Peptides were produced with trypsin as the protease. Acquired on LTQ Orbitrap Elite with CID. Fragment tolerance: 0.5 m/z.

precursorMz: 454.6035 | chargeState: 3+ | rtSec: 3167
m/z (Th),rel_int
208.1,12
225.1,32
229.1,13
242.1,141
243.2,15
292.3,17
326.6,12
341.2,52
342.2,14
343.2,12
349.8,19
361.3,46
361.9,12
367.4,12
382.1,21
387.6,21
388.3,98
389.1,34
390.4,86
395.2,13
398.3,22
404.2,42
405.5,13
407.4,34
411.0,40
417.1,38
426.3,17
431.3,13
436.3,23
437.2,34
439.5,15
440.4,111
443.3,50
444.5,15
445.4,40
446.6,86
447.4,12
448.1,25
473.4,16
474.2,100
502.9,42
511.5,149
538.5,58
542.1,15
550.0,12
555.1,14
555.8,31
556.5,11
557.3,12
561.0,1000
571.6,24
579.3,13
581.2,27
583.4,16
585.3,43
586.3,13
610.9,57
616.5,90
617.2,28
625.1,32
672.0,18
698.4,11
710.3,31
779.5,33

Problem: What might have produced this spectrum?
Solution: LQVEIPVHLSAR, 0.99

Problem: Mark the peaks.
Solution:
* 242.1 = b2
* 341.2 = b3
* 390.4 = y7++ or b7++
* 446.6 = y8++
* 511.5 = y9++
* 561.0 = y10++

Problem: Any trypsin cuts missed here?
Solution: There are none.

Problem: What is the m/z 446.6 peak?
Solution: m/z 446.6 is labelled y8++, which refers to the last 8 residues (IPVHLSAR), charge 2+.